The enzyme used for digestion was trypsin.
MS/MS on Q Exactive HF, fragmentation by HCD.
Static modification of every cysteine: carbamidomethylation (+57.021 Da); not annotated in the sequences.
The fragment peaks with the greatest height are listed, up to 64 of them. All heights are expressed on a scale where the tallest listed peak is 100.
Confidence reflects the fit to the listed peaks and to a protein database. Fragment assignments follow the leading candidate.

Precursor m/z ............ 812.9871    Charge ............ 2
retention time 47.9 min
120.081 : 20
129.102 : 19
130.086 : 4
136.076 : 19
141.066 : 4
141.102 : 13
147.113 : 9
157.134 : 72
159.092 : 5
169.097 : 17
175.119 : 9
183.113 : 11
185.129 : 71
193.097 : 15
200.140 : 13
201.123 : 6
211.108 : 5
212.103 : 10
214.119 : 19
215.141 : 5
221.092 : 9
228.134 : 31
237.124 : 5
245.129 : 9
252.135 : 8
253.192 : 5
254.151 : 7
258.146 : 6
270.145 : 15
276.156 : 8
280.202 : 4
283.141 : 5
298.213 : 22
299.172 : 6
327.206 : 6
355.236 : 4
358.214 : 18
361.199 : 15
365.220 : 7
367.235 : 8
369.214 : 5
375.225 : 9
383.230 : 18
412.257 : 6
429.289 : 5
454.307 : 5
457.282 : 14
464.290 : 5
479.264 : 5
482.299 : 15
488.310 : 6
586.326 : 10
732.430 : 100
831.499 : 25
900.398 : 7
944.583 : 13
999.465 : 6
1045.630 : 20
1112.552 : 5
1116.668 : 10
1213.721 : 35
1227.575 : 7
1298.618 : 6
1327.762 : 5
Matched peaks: 147.113: y1 | 276.156: y2 | 375.225: y3 | 488.310: y4 | 732.430: y6 | 831.499: y7 | 944.583: y8 | 1045.630: y9 | 1116.668: y10 | 1213.721: y11 | 1327.762: y12 | 185.129: b2 | 298.213: b3 | 412.257: b4 | 129.102: y1-H2O | 130.086: y1-NH3 | 258.146: y2-H2O | 280.202: b3-H2O | 157.134: a2 | 141.102: int. PA-CO | 169.097: int. PA | 200.140: int. LN-CO | 212.103: int. NP | 215.141: int. TL | 228.134: int. LN | 245.129: int. PF | 252.135: int. PAT-H2O | 270.145: int. PAT | 283.141: int. NPA | 358.214: int. PFL | 383.230: int. PATL | 457.282: int. LVPF | 482.299: int. PATLV | 586.326: int. PFLVE | 120.081: F immonium
Best match: AILNPATLVPFLVEK [0.99]
Modifications: none; Chemical formula: C78H129N17O20; Backbone bonds with an ion: 12 of 14; Measured neutral mass: 1623.960 Da; Residues the ladder does not order: A1-I2, P10-F11